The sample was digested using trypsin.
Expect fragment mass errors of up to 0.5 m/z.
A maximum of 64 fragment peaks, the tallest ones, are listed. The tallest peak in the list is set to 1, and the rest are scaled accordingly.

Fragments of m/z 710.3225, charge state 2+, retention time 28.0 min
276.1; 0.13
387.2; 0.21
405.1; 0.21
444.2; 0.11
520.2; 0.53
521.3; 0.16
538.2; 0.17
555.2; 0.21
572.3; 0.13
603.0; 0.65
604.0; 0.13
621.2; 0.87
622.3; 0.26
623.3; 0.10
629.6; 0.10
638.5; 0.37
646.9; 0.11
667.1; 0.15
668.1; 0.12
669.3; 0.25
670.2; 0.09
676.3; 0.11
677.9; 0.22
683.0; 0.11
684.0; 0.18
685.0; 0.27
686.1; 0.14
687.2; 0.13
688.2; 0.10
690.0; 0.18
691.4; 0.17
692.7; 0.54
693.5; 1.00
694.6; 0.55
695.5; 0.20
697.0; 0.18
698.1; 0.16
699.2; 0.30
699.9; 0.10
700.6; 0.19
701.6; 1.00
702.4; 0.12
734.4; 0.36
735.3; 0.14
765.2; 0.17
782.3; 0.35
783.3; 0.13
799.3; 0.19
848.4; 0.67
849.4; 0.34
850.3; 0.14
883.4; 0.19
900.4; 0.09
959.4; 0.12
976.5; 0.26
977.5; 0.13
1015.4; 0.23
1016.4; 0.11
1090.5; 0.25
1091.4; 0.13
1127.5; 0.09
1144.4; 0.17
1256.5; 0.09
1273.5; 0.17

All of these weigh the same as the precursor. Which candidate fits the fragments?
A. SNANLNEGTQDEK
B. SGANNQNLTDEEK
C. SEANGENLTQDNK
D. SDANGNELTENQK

Candidate B, SGANNQNLTDEEK. b and y ions with a match: 5 for A, 19 for B, 3 for C and 3 for D.

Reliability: confident, 99%
Labelled peaks:
y2 276.1
y3-H2O 387.2
y3 405.1
b5 444.2
y4 520.2
y4 iso1 521.3
b6-NH3 555.2
b6 572.3
y10^2+ 603.0
y5 621.2
y5 iso1 622.3
y11^2+ 638.5
y12^2+ 667.1
b7-NH3 669.3
b7-NH3 iso1 670.2
precursor-H2O^2+ 701.6
y6 734.4
y6 iso1 735.3
b8-NH3 782.3
b8-NH3 iso1 783.3
b8 799.3
y7 848.4
y7 iso1 849.4
b9-NH3 883.4
b9 900.4
y8-NH3 959.4
y8 976.5
y8 iso1 977.5
b10 1015.4
b10 iso1 1016.4
y9 1090.5
y9 iso1 1091.4
b11-NH3 1127.5
b11 1144.4
b12-NH3 1256.5
b12 1273.5